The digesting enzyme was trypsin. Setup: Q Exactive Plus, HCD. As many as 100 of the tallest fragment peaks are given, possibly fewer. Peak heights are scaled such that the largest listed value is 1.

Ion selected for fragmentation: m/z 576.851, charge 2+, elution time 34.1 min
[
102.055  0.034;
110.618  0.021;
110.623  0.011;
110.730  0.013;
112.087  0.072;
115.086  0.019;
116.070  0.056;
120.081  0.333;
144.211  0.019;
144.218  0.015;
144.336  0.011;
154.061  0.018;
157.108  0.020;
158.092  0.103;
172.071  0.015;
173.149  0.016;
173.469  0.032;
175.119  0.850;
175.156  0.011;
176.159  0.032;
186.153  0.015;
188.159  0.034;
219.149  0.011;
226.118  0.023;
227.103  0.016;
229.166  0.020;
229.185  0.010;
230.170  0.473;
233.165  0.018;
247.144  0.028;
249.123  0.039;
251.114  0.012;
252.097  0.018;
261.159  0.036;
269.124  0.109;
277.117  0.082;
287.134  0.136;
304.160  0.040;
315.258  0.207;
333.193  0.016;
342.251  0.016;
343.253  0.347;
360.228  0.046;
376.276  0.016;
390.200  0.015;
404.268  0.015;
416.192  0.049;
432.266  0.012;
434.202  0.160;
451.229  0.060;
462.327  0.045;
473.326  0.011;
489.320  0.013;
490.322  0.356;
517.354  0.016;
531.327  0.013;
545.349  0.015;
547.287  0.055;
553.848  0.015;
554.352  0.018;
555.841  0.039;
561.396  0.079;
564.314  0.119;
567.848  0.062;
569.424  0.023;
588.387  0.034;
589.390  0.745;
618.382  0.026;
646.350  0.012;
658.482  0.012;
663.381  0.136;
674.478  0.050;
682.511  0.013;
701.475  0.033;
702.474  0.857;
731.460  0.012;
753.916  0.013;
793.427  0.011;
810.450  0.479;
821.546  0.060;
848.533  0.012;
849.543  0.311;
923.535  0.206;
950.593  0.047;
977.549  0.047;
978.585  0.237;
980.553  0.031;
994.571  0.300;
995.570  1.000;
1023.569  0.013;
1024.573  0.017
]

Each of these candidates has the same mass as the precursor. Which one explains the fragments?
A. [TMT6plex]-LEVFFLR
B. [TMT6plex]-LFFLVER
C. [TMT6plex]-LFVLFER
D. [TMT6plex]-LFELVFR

Answer: C, [TMT6plex]-LFVLFER.

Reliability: almost certain
Fragment matches: {"immonium E": 102.055, "immonium R-NH3": 112.087, "immonium F": 120.081, "y1-H2O": 157.108, "y1-NH3": 158.092, "y1": 175.119, "int. FV-CO": 219.149, "intact tag": 230.170, "int. LF-CO": 233.165, "int. FV": 247.144, "int. FE-CO": 249.123, "int. LF": 261.159, "int. FE": 277.117, "y2-NH3": 287.134, "y2": 304.160, "a1": 315.258, "b1": 343.253, "int. FVL": 360.228, "int. LFE": 390.200, "y3-NH3": 434.202, "y3": 451.229, "a2": 462.327, "b2": 490.322, "y4-NH3": 547.287, "a3": 561.396, "y4": 564.314, "precursor-H2O^2": 567.848, "b3": 589.390, "y5-NH3": 646.350, "y5": 663.381, "a4": 674.478, "b4": 702.474, "y6-NH3": 793.427, "y6": 810.450, "a5": 821.546, "b5": 849.543, "a6": 950.593, "b6": 978.585}